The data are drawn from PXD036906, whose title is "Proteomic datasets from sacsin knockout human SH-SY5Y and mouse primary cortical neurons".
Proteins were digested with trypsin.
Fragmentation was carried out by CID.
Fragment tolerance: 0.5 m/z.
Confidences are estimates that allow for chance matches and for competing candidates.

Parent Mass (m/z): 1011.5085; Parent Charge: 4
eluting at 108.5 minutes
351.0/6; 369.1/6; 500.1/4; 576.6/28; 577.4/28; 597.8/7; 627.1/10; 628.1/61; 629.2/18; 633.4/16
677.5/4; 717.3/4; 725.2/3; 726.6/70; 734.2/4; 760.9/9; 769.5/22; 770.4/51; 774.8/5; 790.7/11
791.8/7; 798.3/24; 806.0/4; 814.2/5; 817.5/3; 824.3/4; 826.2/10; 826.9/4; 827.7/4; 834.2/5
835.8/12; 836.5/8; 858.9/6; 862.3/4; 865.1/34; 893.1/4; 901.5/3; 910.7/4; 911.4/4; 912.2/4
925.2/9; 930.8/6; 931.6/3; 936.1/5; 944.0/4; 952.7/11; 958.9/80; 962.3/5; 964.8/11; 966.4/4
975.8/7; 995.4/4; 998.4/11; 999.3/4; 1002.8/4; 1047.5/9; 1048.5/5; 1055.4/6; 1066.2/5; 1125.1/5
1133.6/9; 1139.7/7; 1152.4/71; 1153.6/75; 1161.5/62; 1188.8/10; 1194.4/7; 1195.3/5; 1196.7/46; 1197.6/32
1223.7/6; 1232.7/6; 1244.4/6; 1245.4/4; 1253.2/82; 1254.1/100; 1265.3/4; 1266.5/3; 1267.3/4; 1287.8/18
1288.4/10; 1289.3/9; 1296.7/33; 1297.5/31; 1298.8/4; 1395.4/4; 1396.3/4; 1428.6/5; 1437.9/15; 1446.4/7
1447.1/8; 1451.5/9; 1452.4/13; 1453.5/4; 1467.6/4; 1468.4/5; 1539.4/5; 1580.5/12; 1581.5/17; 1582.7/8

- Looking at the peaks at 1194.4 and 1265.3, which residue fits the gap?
  The interval measures 70.9 and matches alanine (A), residue mass 71.0.

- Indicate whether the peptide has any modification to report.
  Yes, the peptide carries a TMT 6/10/11-plex tag on the N-terminus.

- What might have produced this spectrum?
  [+229.1629]-TLYEEAEEASDISQQVANLAISPTTPGPSWPGDALR
Match confidence: 99%
Could also be: nothing close

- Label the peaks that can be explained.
  628.1: y(6)
814.2: y(7)
998.4: y(9)
1055.4: y(10)
1152.4: y(11)
576.6: y(11)²⁺
627.1: y(12)²⁺
1451.5: y(14)
726.6: y(14)²⁺
769.5: y(15)²⁺
826.2: y(16)²⁺
1188.8: y(23)²⁺
1288.4: y(25)²⁺
865.1: b(5)
936.1: b(6)
1194.4: b(8)
1265.3: b(9)
1467.6: b(11)
1580.5: b(12)
790.7: b(12)²⁺
1161.5: b(19)²⁺
1196.7: b(20)²⁺
1296.7: b(22)²⁺
1047.5: b(17)²⁺ or b(7)-H2O
1253.2: b(21)²⁺ or y(12)
629.2: y(6) isotope
999.3: y(9) isotope
1195.3: b(8) isotope
1266.5: b(9) isotope

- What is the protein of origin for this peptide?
  Neurochondrin (Ncdn, Q9Z0E0), residues 427 to 462.

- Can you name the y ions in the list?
  y6, y7, y9, y10, y11, y12, y14, y15, y16, y23 and y25.

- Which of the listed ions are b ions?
  b5, b6, b8, b9, b11, b12, b19, b20 and b22.